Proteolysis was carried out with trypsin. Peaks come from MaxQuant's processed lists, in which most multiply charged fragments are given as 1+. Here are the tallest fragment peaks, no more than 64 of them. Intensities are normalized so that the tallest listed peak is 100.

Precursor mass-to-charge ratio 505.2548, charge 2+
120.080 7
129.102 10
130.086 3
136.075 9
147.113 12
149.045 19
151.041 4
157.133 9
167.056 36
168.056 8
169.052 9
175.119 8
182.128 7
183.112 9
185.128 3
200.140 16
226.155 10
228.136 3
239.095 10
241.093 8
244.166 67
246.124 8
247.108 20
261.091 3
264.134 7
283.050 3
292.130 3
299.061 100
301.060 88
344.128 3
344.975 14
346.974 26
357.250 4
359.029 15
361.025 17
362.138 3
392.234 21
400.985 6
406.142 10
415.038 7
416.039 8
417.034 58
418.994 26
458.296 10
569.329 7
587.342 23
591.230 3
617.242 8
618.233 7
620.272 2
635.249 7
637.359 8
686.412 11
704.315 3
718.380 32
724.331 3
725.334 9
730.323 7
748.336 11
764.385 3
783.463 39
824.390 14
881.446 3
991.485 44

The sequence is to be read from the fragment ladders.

Precursor m/z 505.2548 at 2+ works out to 1008.495 Da neutral mass.

y ladder as read from the C-terminus, with water plus a proton (19.018) as the base:
y1 147.113: +128.095 = K
y2 244.166: +97.053 = P
y3 357.250: +113.084 = L/I
y4 458.296: +101.046 = T
y5 587.342: +129.046 = E
y6 718.380: +131.038 = M
y7 881.446: +163.066 = Y
The whole peptide (MH+) lies 128.06 above the last y ion, matching Q

For the matched peptide, QYMETLPK, the calculated mass is 1008.495 Da. Caveat: nothing in these steps tells L from I.

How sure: near certain
Peak assignments: 129.102 is y1-18 | 130.086 is y1-17 | 136.075 is Imm-Y | 147.113 is y1 | 226.155 is y2-18 | 244.166 is y2 | 264.134 is a2 | 292.130 is b2 | 344.128 is int. MET-18 | 357.250 is y3 | 362.138 is int. MET | 406.142 is b3-17 | 458.296 is y4 | 569.329 is y5-18 | 587.342 is y5 | 635.249 is b5-18 | 718.380 is y6 | 748.336 is b6-18 | 881.446 is y7